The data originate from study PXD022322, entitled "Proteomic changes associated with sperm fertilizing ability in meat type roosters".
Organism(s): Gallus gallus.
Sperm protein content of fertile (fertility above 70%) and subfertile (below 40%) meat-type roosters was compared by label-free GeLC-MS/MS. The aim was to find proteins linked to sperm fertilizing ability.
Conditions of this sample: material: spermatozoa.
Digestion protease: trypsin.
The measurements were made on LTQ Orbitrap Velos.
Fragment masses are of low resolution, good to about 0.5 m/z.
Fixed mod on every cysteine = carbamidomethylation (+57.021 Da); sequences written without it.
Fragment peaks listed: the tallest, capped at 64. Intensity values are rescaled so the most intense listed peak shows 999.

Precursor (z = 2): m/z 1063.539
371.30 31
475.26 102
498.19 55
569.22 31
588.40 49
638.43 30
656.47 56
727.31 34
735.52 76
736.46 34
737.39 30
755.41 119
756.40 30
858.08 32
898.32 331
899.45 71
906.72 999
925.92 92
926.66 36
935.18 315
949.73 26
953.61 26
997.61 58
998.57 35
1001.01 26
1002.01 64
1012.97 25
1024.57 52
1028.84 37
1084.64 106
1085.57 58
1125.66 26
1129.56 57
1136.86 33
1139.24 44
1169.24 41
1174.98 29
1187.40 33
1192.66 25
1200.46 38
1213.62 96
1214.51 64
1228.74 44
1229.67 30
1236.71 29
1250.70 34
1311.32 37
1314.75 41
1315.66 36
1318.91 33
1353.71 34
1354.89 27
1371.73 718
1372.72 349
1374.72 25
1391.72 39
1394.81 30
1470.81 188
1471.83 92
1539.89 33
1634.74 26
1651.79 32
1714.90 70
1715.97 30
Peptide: AWGPPFVGTESVYFLSVNR
Match probability: 99%
Calculated mass: 2125.0633 Da
Explained intensity: 84%
Bonds covered: 13 of 18
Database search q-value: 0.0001
Source protein: Succinyl-CoA:glutarate-CoA transferase (SUGCT, A0A8V0ZBX3)
Protein positions: 99-117
Taxon: Gallus gallus
Observed mass: 2125.063 Da
Order taken from the database: A1-W2, P5-F6, S16-R19
Peak labels: 371.30: y(3)-17 | 475.26: y(4) | 588.40: y(5) | 638.43: b(6)-18 | 656.47: b(6) | 735.52: y(6) | 736.46: y(6) isotope | 755.41: b(7) | 756.40: b(7) isotope | 858.08: y(15)(2+) | 898.32: y(7) | 899.45: y(7) isotope | 906.72: y(16)(2+) | 925.92: y(17)-18(2+) | 935.18: y(17)(2+) | 997.61: y(8) | 998.57: y(8) isotope | 1024.57: b(10)-18 | 1084.64: y(9) | 1085.57: y(9) isotope | 1129.56: b(11) | 1213.62: y(10) | 1214.51: y(10) isotope | 1228.74: b(12) | 1229.67: b(12) isotope | 1314.75: y(11) | 1315.66: y(11) isotope | 1353.71: y(12)-18 | 1354.89: y(12)-18 isotope | 1371.73: y(12) | 1372.72: y(12) isotope | 1391.72: b(13) | 1470.81: y(13) | 1471.83: y(13) isotope | 1651.79: b(15) | 1714.90: y(15) | 1715.97: y(15) isotope